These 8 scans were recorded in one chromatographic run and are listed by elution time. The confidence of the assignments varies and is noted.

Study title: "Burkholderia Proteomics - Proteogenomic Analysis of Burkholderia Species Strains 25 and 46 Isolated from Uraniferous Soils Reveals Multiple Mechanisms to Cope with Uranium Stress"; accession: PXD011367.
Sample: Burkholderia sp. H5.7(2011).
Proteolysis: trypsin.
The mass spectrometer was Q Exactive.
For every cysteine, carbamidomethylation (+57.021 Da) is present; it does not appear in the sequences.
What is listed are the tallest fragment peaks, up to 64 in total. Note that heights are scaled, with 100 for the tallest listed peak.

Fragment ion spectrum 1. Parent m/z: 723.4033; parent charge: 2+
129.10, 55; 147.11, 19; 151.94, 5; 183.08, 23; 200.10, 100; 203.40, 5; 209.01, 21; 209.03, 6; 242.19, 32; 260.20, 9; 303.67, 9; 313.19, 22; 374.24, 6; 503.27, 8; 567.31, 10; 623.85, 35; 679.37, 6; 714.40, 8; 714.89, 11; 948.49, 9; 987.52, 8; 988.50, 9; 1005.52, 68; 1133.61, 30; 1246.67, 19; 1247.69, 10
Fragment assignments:
ion	m/z
b2	200.10
y9	1005.52
y1-H2O	129.10
y11^2+	623.85
y2-H2O	242.19
y10	1133.61
b2-NH3	183.08
b3	313.19
y1	147.11
parent-NH3^2+	714.89
y10^2+	567.31
y2	260.20
y8	948.49
y9-NH3	988.50
y9-H2O	987.52
parent-H2O^2+	714.40
y4	503.27
y12-NH3^2+	679.37
y3	374.24
Peptide call: AQLKGSKTEENLK
P(correct): 99%
Other candidates: none found
Modifications: none; Chemical formula: C61H108N18O22; Cleavages seen: 8 of 12; Residues the ladder does not order: A1-Q2, S6-E9

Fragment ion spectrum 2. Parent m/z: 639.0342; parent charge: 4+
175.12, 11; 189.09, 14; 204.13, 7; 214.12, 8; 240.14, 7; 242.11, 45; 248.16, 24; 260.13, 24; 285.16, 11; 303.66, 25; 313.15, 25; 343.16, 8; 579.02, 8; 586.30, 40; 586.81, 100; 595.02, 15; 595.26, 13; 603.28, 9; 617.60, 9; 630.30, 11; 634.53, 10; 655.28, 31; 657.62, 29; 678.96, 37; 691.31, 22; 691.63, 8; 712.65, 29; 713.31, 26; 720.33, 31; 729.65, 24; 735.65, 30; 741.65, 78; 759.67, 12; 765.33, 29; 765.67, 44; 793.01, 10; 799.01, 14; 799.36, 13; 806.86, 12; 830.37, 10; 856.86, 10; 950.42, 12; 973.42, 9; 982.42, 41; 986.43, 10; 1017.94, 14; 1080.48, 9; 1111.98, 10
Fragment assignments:
ion	m/z
y20^3+	741.65
b3-H2O	242.11
y21^3+ isotope	765.67
y17^2+	982.42
y18^3+	678.96
y17^3+	655.28
y21^3+	765.33
y19^3+	712.65
b4-H2O	313.15
y2	248.16
b3	260.13
internal ST	189.09
y22^3+	799.01
y18^2+	1017.94
y8	950.42
parent-H2O^4+	634.53
y20^2+	1111.98
y14^2+	856.86
y17-H2O^2+	973.42
Peptide call: SATASTAGGHTSERCEHGDM[Oxidation]VFTK
P(correct): 90%
Other candidates: none found
Modifications: oxidation on M20; Chemical formula: C102H161N33O40S2; Cleavages seen: 9 of 23; Protein match: Type VI secretion system tube protein Hcp (hcp, A0A106IEA9); Protein positions: 40-63; Residues the ladder does not order: S1-A2, G8-H10, T11-E16, H17-F22, T23-K24

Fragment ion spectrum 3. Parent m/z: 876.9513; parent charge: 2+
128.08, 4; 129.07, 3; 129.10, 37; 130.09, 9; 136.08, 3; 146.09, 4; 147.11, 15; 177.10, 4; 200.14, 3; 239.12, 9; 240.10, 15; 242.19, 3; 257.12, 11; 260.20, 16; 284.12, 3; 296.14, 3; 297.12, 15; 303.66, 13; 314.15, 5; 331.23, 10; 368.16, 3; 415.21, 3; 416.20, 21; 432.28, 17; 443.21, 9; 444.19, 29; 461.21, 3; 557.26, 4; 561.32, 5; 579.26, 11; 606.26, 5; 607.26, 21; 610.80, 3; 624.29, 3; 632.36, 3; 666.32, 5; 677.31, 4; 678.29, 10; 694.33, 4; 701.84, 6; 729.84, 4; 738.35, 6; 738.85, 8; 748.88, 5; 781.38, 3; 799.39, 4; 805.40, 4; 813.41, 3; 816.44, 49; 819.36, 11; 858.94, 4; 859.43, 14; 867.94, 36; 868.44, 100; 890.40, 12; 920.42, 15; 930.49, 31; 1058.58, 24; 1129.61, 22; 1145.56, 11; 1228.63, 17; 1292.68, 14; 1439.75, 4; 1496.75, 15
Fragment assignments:
ion	m/z
parent-NH3^2+	868.44
y8	816.44
y1-H2O	129.10
parent-H2O^2+	867.94
y9	930.49
b4-NH3	444.19
y10	1058.58
y11	1129.61
b5-NH3	607.26
y4	432.28
y2	260.20
b8-NH3	920.42
b2-NH3	240.10
y14	1496.75
y1	147.11
b3-NH3	297.12
y12	1292.68
b2	257.12
b6-NH3	678.29
y3	331.23
b4-H2O	443.21
y1-NH3	130.09
b2-H2O	239.12
b14-NH3^2+	738.85
b14-H2O^2+	738.35
y5	561.32
b5-H2O	606.26
y14^2+	748.88
b3	314.15
b7-H2O	805.40
y13	1439.75
internal PSAETA	557.26
b6-H2O	677.31
internal GFY	368.16
b4	461.21
b3-H2O	296.14
imm Y	136.08
y6	632.36
internal AK	200.14
y2-H2O	242.19
Peptide call: QQGFYAKNPSAETAIK
P(correct): 99%
Other candidates: none found
Modifications: none; Chemical formula: C78H121N21O25; Cleavages seen: 13 of 15; Residues the ladder does not order: P9-S10

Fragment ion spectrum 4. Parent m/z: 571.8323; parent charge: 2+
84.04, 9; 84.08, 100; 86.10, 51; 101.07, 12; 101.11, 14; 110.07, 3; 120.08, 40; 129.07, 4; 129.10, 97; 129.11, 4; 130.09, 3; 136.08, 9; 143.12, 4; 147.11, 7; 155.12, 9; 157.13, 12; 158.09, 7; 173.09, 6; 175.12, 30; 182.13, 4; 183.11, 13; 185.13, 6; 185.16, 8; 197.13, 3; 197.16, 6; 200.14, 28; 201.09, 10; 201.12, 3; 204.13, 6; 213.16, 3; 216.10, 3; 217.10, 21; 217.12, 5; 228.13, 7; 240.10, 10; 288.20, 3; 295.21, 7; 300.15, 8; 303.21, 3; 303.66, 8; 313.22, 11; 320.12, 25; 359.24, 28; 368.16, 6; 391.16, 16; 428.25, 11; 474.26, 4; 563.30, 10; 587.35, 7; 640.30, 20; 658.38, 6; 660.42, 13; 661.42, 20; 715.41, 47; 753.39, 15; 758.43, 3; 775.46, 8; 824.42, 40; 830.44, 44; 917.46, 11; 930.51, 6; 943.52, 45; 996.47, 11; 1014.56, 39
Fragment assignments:
ion	m/z
imm K-NH3	84.08
imm L/I	86.10
y7	715.41
y9	943.52
y8	830.44
y10	1014.56
y1	175.12
y3	359.24
b2	200.14
a1	101.11
b2-NH3	183.11
b3	313.22
b4	428.25
internal AID	300.15
b3-H2O	295.21
y1-NH3	158.09
y5	587.35
imm R	129.11
y4	474.26
b2-H2O	182.13
Peptide call: KAIDGAIDLAR
P(correct): 99%
Other candidates: none found
Modifications: none; Chemical formula: C49H87N15O16; Cleavages seen: 8 of 10; Residues the ladder does not order: G5-A6, L9-A10

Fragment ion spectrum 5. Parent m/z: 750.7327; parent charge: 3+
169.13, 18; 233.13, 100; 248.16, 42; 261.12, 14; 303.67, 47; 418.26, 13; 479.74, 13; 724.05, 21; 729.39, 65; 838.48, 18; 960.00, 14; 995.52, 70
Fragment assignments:
ion	m/z
a2	233.13
y18^2+	995.52
parent-CH4SO^3+	729.39
y2	248.16
y17^2+	960.00
b2	261.12
y4	418.26
Peptide call: M[Oxidation]IAEDKRPASYDNVLLGITK
P(correct): 60%
Other candidates: none found

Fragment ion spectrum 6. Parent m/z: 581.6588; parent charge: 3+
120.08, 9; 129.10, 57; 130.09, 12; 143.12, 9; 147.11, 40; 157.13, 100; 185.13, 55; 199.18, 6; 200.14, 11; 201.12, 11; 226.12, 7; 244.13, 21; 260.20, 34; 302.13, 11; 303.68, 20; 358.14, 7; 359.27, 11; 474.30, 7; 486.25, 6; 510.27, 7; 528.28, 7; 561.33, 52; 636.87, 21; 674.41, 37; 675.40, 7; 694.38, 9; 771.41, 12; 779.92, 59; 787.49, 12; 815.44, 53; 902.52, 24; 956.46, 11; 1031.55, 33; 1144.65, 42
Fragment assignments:
ion	m/z
a2	157.13
y15^2+	779.92
b2	185.13
y16^2+	815.44
y5	561.33
y6	674.41
y15-NH3^2+	771.41
y7	787.49
b10	956.46
y13^2+	694.38
y4	474.30
Peptide call: IAGNLTDAAEIISVSLR
P(correct): 90%
Other candidates: none found
Modifications: none; Chemical formula: C75H131N21O26; Cleavages seen: 7 of 16; Protein match: TetR family transcriptional regulator (WS90_10755, A0A103ZQW3); Protein positions: 104-120; Residues the ladder does not order: G3-N4, L5-E10, V14-R17

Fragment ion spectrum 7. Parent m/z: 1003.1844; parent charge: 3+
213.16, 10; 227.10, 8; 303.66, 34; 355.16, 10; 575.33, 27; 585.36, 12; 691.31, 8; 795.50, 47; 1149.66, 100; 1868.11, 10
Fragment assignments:
ion	m/z
y10	1149.66
y7	795.50
y10^2+	575.33
y5	585.36
internal PEQ	355.16
b2	213.16
internal PE	227.10
Peptide call: VLDFTDTEQTFTFVDVPEQPLPSLLR
P(correct): 60%
Other candidates: none found

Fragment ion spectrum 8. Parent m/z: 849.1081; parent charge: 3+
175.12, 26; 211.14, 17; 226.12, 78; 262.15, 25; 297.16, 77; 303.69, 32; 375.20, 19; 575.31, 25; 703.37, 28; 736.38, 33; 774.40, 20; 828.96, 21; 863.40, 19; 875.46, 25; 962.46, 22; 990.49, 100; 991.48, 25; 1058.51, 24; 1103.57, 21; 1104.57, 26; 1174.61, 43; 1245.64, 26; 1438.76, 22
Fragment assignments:
ion	m/z
y9	990.49
internal PQA	297.16
y11	1174.61
y6	703.37
y10 isotope	1104.57
y12	1245.64
y1	175.12
y8	875.46
b9	962.46
y10	1103.57
Peptide call: VGGEEFMVLLPQAALDTARSVGER
P(correct): 90%
Other candidates: none found
Modifications: none; Chemical formula: C110H181N31O36S; Cleavages seen: 8 of 23; Protein match: diguanylate cyclase (VL15_13930, A0A0J5ZY53); Protein positions: 383-406; Residues the ladder does not order: V1-L9, L10-Q12, T17-A18, R19-E23